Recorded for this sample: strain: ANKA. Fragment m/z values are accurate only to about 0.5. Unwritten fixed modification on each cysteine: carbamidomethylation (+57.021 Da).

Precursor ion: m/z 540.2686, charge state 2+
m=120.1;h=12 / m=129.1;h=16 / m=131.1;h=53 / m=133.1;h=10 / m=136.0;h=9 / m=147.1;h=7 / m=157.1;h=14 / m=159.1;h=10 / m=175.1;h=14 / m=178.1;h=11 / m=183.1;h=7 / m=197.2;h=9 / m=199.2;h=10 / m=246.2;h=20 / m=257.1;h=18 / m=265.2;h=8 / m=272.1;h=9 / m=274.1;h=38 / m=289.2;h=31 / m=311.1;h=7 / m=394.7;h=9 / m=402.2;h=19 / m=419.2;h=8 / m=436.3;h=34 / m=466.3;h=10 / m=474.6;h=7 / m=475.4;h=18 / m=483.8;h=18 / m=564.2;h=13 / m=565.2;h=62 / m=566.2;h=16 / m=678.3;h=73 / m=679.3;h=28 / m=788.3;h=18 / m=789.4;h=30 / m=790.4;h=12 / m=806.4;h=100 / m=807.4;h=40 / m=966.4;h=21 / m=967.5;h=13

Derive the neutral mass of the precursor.
1078.523 Da, the result of (m/z minus 1.00728) times 2.

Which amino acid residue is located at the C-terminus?
R = arginine.

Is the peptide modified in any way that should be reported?
No modification to report.

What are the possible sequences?
LCQIEFNR
Confidence: 0.99
Also possible: none

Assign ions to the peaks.
175.1 y1+; 289.2 y2+; 436.3 y3+; 565.2 y4+; 678.3 y5+; 806.4 y6+; 966.4 y7+; 483.8 y7++; 274.1 b2+; 402.2 b3+; 157.1 y1-H2O+; 272.1 y2-NH3+; 419.2 y3-NH3+; 788.3 y6-H2O+; 789.4 y6-NH3+; 394.7 y6-H2O++; 474.6 y7-H2O++; 257.1 b2-NH3+; 246.2 a2+; 120.1 imm. F; 566.2 y4+ isotope; 679.3 y5+ isotope; 790.4 y6-NH3+ isotope; 807.4 y6+ isotope; 967.5 y7+ isotope

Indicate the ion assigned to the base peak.
The m/z 806.4 peak is y6+, meaning the last 6 residues (QIEFNR), charge 1+.

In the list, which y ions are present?
y1, y2, y3, y4, y5, y6 and y7.

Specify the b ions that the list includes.
b2 and b3.

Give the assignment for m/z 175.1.
Ion y1+ is the peak at m/z 175.1: the last residue (R), charge 1+.